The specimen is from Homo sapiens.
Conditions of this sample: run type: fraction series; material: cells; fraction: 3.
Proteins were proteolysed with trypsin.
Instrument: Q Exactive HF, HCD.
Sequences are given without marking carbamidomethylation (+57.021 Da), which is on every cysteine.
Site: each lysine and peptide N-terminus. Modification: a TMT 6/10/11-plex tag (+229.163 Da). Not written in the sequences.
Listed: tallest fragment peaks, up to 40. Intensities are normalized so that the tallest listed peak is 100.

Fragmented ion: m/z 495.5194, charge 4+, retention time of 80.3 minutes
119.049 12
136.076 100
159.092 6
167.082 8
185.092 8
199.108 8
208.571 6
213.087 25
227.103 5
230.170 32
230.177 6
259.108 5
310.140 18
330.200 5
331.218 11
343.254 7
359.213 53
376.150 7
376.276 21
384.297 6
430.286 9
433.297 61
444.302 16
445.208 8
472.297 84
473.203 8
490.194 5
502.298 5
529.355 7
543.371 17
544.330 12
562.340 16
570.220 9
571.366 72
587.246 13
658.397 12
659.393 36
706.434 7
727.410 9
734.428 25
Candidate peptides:
1) ELVYPPDYNPEGK | very strong
Modifications: only the fixed ones | Molecular formula: C86[13C]8H141N17[15N]2O27 | Precursor error: +1.6 ppm | Intensity explained: 85% | Cleavages seen: 8 of 12 | Protein match: X-ray repair cross-complementing protein 6 (XRCC6, P12956) | Taxon: Homo sapiens | Precursor neutral mass: 1978.048 Da
Annotated peaks: Y immonium 136.076, b(2) 472.297, b(3) 571.366, y(2) 433.297, b(1) 359.213, y(4) 659.393, whole tag 230.170, PD internal 213.087, b(4) 734.428, y(1) 376.276, PPD internal 310.140, a(3) 543.371, a(2) 444.302, y(3) 562.340, PPDYN internal 587.246, y(3)-H2O 544.330, a(1) 331.218, YPPD internal 473.203, PD-CO internal 185.092, PE-CO internal 199.108, PDY internal 376.150, a(4) 706.434, PE internal 227.103, y(4)^2 330.200, PDYN internal 490.194